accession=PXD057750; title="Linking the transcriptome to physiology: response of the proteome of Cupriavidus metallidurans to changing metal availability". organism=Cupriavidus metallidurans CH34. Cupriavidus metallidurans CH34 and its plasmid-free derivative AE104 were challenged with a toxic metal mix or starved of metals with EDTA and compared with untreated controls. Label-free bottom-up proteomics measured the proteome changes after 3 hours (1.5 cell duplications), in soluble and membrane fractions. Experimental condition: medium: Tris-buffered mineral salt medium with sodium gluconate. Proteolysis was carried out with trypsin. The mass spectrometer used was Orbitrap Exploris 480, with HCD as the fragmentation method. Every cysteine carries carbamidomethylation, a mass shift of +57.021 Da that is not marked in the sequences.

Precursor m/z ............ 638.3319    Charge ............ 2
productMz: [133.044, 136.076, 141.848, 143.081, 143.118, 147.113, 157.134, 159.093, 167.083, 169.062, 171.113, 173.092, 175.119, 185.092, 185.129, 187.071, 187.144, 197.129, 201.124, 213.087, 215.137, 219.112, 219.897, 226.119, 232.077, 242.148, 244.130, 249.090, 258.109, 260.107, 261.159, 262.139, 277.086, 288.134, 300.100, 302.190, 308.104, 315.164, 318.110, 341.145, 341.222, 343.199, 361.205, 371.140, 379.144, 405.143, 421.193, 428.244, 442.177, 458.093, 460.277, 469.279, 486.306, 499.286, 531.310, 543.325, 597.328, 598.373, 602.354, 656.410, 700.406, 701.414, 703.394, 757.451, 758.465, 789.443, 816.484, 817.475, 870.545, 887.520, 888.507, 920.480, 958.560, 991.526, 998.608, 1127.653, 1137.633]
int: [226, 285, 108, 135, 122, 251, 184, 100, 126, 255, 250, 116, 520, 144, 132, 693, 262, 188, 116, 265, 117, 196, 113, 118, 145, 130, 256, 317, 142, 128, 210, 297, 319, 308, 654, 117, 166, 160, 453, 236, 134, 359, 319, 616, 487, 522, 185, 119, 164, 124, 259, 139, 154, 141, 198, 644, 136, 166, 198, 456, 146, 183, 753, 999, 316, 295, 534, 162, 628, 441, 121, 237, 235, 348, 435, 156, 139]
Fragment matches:
- y1, 147.113
- b2-H2O, 169.062
- b2, 187.071
- internal AAV, 242.148
- y2-H2O, 244.130
- internal GMA, 260.107
- y2, 262.139
- b3-H2O, 300.100
- b3, 318.110
- y3-H2O, 343.199
- y3, 361.205
- b4-H2O, 371.140
- b5-H2O, 442.177
- y4, 460.277
- y5, 531.310
- y6, 602.354
- y7, 703.394
- y8, 816.484
- y9, 887.520
- y10, 958.560
Sequences that fit:
1. EGMAAITAAVVDK (confidence 99%)
Mods: none; Theoretical neutral mass: 1274.6540 Da; Precursor error: -3.8 ppm; Intensity explained: 35%; Bonds covered: 11 of 12; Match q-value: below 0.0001; Protein match: 3-oxoadipate enol-lactonase (catD2, Q1LE88); Neutral mass: 1274.649 Da